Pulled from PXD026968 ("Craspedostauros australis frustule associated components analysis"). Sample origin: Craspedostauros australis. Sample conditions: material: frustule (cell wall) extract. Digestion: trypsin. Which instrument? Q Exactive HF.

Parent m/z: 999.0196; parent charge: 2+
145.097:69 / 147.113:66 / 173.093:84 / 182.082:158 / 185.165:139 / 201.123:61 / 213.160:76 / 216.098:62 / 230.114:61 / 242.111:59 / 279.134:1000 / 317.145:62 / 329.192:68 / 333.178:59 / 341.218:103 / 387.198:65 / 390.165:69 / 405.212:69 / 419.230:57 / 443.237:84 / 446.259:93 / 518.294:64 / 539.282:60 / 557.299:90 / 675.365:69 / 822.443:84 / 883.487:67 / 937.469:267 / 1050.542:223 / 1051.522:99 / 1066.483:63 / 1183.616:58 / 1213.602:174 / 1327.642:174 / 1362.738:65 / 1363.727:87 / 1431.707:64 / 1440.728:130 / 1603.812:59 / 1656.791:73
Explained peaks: 147.113 [y1 +K]; 333.178 [y3 +GE]; 446.259 [y4 +L]; 675.365 [y6 +TQ]; 822.443 [y7 +F]; 937.469 [y8 +D]; 1050.542 [y9 +L]; 1213.602 [y10 +Y]; 1327.642 [y11 +N]; 1440.728 [y12 +L]; 1656.791 [y14 +SE]; 213.160 [b2 +LV]; 341.218 [b3 +Q]; 557.299 [b5 +SE]; 539.282 [b5-18]; 185.165 [a2]; 216.098 [int. QS]; 230.114 [int. TQ]
Possible peptides: {"LVQSELNYLDFTQLGEK": "very high"}
Chemical formula: C90H141N21O30 | Calculated mass: 1996.0153 Da | Bond coverage: 12 of 16 | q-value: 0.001 | Taxon: Craspedostauros australis | Neutral mass: 1996.025 Da | Residues whose order the peaks leave open: L1-V2, S4-E5, T12-Q13, G15-E16